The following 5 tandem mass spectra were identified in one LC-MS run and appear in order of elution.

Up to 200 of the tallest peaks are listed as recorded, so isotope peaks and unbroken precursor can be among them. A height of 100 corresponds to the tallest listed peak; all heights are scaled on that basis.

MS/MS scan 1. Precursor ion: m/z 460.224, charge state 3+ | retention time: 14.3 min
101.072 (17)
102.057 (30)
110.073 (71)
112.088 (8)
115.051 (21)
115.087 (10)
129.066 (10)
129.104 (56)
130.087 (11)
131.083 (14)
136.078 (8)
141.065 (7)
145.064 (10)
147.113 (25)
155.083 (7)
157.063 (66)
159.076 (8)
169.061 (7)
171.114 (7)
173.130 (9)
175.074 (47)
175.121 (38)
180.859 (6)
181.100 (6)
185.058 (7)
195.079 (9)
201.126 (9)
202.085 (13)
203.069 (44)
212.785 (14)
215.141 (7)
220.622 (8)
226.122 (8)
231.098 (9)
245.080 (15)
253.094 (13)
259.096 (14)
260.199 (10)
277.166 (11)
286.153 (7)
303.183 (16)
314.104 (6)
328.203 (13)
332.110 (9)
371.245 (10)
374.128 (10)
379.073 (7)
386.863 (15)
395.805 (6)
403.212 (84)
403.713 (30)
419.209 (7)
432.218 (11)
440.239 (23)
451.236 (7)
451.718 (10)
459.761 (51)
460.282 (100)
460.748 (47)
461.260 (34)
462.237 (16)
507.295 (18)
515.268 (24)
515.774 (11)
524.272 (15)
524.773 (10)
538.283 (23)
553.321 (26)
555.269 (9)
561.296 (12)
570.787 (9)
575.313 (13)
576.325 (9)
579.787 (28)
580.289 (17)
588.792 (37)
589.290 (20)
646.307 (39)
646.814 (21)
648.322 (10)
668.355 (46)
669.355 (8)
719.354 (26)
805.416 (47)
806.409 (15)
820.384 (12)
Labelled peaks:
- y1, 175.12
- y2, 303.18
- y3, 440.24
- y3++, 220.62
- y4, 553.32
- y4++, 277.17
- y5, 668.36
- y6, 805.42
- y6++, 403.21
- y8++, 524.27
- y9++, 588.79
- y10++, 646.31
- b2, 203.07
- b3, 332.11
- y2-NH3, 286.15
- y7-NH3++, 451.24
- y8-H2O++, 515.27
- y9-H2O++, 579.79
- b2-H2O, 185.06
- b3-H2O, 314.10
- a2, 175.07
- int(EE-CO), 231.10
- int(DE), 245.08
- int(HD), 253.09
- int(EE), 259.10
- imm. Q, 101.07
- imm. E, 102.06
- imm. H, 110.07
- imm. R-NH3, 112.09
- y6++ isotope, 403.71
- y8-H2O++ isotope, 515.77
- y8++ isotope, 524.77
- y9-H2O++ isotope, 580.29
- y9++ isotope, 589.29
- y10++ isotope, 646.81
- y5 isotope, 669.36
Shortlist: {"SDEEIHDLHQR": 0.99}
Mods: none
Molecular formula: C56H87N19O22
Calculated monoisotopic mass: 1377.6273 Da
Stretches of unproven order: E4-I5

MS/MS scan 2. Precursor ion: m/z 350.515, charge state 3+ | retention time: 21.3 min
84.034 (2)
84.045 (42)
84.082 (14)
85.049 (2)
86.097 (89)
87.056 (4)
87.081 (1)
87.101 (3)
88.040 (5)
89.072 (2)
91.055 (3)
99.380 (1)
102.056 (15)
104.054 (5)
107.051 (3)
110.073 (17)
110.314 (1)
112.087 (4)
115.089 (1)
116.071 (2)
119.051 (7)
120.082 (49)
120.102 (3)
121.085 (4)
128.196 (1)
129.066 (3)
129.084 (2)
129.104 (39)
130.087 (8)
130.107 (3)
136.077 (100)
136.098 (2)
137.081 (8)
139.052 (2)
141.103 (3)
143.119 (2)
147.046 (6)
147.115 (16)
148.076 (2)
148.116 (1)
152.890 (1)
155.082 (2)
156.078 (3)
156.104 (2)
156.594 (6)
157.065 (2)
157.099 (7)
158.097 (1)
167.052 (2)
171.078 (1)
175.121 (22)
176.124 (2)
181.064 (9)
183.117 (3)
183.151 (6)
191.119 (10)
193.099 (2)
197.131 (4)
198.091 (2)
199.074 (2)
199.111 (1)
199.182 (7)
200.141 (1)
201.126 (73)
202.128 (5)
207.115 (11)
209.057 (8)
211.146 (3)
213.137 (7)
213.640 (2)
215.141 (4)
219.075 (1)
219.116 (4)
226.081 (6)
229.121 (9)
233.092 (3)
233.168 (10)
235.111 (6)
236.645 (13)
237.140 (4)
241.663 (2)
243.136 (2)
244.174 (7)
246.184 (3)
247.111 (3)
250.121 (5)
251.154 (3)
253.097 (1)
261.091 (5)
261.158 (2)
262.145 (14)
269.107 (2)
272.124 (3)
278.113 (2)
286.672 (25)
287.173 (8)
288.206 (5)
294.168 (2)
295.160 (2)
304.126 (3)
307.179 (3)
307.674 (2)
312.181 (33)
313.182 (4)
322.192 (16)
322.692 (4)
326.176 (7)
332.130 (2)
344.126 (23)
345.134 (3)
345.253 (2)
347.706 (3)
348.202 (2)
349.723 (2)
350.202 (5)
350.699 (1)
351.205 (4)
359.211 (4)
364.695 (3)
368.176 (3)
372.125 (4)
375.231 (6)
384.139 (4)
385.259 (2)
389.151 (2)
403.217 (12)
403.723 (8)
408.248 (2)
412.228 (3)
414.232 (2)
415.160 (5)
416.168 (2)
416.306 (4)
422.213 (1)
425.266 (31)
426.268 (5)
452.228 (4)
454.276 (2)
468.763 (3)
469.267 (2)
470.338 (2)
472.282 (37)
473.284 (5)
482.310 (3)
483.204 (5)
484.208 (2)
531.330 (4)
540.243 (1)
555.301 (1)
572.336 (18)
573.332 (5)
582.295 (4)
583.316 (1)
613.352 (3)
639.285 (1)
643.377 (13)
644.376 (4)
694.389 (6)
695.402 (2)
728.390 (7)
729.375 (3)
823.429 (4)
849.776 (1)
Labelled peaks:
- y1, 175.12
- y2, 312.18
- y2++, 156.59
- y3, 425.27
- y3++, 213.14
- y4, 572.34
- y4++, 286.67
- y5, 643.38
- y5++, 322.19
- y1-NH3, 158.10
- y2-H2O, 294.17
- y7-NH3++, 452.23
- b2-H2O, 226.08
- b3-H2O, 389.15
- a1, 102.06
- int(AF-CO), 191.12
- int(YA-CO), 207.12
- int(AF), 219.12
- int(YA), 235.11
- int(LH), 251.15
- imm. E-H2O, 84.05
- imm. L/I, 86.10
- imm. N, 87.06
- imm. H, 110.07
- imm. R-NH3, 112.09
- imm. F, 120.08
- imm. Y, 136.08
- imm. E-H2O isotope, 85.05
- imm. L/I isotope, 87.10
- imm. F isotope, 121.09
- imm. Y isotope, 137.08
- y1 isotope, 176.12
- y3++ isotope, 213.64
- y4++ isotope, 287.17
- y2 isotope, 313.18
- y5++ isotope, 322.69
- y3 isotope, 426.27
- y5 isotope, 644.38
Shortlist: {"ENYAFLHR": 0.95}
Mods: none
Molecular formula: C48H68N14O13
Calculated monoisotopic mass: 1048.5090 Da
Stretches of unproven order: E1-Y3

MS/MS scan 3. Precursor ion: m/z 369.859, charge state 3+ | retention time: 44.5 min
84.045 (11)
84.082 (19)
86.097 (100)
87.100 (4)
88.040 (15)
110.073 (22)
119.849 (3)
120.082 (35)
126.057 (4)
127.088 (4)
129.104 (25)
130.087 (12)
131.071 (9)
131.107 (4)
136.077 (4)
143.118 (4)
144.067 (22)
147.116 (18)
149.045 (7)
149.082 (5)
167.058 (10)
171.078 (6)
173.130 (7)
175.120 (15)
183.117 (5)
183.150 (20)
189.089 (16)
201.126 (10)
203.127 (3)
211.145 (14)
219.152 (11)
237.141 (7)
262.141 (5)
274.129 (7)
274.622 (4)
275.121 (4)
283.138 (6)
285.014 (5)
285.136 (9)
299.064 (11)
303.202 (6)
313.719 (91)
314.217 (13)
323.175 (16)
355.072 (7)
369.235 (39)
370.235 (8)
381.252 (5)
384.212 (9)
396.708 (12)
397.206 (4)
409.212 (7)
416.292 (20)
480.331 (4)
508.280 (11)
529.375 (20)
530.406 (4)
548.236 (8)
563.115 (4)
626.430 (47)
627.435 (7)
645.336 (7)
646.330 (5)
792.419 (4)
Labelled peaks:
- y1, 147.12
- y2, 262.14
- y3, 409.21
- y4, 508.28
- y5, 645.34
- y5++, 323.18
- y6, 792.42
- y6++, 396.71
- y1-H2O, 129.10
- y1-NH3, 130.09
- a1, 88.04
- a2, 189.09
- imm. K-NH3, 84.08
- imm. H, 110.07
- imm. F, 120.08
Shortlist: {"DTVFHVFDK": 0.90}
Mods: none
Molecular formula: C52H74N12O15
Calculated monoisotopic mass: 1106.5397 Da
Stretches of unproven order: D1-V3

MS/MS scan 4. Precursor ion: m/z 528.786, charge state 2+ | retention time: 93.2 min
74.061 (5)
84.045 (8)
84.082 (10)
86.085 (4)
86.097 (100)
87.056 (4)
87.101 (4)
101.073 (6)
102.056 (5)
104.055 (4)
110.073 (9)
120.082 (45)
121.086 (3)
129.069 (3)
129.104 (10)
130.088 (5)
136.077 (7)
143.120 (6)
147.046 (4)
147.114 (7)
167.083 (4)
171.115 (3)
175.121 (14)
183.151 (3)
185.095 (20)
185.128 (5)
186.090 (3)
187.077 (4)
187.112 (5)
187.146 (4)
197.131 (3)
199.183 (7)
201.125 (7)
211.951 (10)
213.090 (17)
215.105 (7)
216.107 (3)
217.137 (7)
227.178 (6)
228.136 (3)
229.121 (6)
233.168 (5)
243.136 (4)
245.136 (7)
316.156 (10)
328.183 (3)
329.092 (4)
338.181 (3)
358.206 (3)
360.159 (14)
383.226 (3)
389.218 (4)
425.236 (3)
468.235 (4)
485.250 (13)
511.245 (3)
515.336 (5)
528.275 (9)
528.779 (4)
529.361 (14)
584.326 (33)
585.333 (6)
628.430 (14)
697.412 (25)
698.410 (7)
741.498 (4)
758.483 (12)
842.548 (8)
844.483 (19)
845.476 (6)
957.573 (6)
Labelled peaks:
- y1, 175.12
- y4, 584.33
- y5, 697.41
- y6, 844.48
- b2, 213.09
- b3, 360.16
- y3-NH3, 468.24
- a2, 185.10
- imm. L/I, 86.10
- imm. F, 120.08
- imm. Y, 136.08
- imm. L/I isotope, 87.10
- imm. F isotope, 121.09
- y4 isotope, 585.33
- y5 isotope, 698.41
Shortlist: {"DPFLVFYR": 0.99}
Mods: none
Molecular formula: C53H73N11O12
Calculated monoisotopic mass: 1055.5440 Da
Stretches of unproven order: D1-P2, V5-Y7

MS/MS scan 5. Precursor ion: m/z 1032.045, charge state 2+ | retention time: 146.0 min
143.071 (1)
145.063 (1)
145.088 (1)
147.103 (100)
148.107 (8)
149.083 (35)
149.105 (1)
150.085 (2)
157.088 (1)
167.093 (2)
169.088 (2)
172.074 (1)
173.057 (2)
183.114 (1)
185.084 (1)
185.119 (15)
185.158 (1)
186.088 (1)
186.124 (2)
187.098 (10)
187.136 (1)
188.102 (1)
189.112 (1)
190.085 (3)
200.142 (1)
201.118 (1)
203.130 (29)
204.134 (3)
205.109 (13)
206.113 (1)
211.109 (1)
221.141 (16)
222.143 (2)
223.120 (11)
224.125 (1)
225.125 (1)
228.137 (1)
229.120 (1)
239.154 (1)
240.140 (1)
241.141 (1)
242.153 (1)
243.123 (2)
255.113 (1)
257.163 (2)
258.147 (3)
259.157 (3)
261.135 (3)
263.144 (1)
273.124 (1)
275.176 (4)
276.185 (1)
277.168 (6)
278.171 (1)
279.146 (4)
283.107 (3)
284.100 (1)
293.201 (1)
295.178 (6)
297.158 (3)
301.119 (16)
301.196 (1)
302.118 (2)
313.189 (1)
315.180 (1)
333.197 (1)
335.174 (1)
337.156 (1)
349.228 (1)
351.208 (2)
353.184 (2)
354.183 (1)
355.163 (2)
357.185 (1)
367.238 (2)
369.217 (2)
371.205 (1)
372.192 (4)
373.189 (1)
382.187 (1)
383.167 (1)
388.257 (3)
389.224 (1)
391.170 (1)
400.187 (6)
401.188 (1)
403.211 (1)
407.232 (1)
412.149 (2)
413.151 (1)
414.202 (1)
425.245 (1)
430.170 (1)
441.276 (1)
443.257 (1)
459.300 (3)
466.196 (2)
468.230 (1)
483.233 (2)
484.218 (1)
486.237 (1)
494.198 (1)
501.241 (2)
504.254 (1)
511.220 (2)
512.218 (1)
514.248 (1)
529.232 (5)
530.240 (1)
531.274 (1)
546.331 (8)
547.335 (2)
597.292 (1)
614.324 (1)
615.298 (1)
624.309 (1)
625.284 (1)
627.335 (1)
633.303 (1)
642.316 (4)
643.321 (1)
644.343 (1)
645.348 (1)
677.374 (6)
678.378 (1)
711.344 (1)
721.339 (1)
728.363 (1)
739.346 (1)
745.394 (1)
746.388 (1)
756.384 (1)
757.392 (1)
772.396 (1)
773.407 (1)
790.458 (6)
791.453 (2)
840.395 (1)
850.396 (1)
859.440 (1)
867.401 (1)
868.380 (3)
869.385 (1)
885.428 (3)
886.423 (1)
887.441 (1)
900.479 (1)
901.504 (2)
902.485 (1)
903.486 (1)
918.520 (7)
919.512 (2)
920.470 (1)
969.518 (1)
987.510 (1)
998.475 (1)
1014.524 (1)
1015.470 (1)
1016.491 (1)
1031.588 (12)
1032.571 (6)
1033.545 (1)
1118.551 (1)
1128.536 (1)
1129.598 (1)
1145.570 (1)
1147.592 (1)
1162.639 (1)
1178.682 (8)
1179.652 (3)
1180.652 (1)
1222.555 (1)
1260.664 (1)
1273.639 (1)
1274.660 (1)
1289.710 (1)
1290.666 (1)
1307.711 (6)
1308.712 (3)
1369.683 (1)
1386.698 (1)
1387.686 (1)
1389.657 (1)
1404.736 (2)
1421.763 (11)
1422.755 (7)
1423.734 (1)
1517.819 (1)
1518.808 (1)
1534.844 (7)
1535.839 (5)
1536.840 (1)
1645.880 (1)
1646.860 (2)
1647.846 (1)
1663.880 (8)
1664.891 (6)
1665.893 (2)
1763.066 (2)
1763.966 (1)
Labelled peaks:
- y2, 275.18
- y3, 388.26
- y4, 459.30
- y5, 546.33
- y6, 677.37
- y7, 790.46
- y8, 918.52
- y10, 1178.68
- y11, 1307.71
- y12, 1421.76
- y13, 1534.84
- y14, 1663.88
- b2, 173.06
- b3, 301.12
- b4, 400.19
- b5, 529.23
- b6, 642.32
- b10, 1145.57
- b11, 1273.64
- b12, 1386.70
- y2-H2O, 257.16
- y2-NH3, 258.15
- y8-NH3, 901.50
- y11-H2O, 1289.71
- y11-NH3, 1290.67
- y12-NH3, 1404.74
- y13-NH3, 1517.82
- y14-H2O, 1645.88
- y14-NH3, 1646.86
- b3-H2O, 283.11
- b4-NH3, 383.17
- b5-H2O, 511.22
- b6-H2O, 624.31
- b6-NH3, 625.28
- b7-NH3, 739.35
- b8-H2O, 867.40
- b8-NH3, 868.38
- b10-NH3, 1128.54
- b12-NH3, 1369.68
- a2, 145.06
- a3, 273.12
- a4, 372.19
- a6, 614.32
- int(AIQ), 313.19
- int(FLQ), 389.22
- int(GQVE), 414.20
- int(LNEF), 504.25
- b4 isotope, 401.19
- b5 isotope, 530.24
- y5 isotope, 547.34
- b6 isotope, 643.32
- y6 isotope, 678.38
- b8-NH3 isotope, 869.39
- y11 isotope, 1308.71
- y12 isotope, 1422.76
- y13 isotope, 1535.84
- y13 2nd isotope, 1536.84
- y14 isotope, 1664.89
- y14 2nd isotope, 1665.89
Shortlist: {"N[Deamidated]GQVELNEFLQLMSAIQK": 0.95}
Mods: deamidation on N1
Molecular formula: C90H147N23O30S
Calculated monoisotopic mass: 2062.0405 Da
Stretches of unproven order: N1-G2, F9-L10, Q17-K18

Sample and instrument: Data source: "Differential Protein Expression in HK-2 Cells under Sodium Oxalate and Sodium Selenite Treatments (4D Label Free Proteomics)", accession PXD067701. The sample comes from Homo sapiens. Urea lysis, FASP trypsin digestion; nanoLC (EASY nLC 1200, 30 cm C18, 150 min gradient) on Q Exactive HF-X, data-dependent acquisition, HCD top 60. Experimental condition: strain: HK-2; material: cells. Digest: trypsin. Fragmentation used: HCD.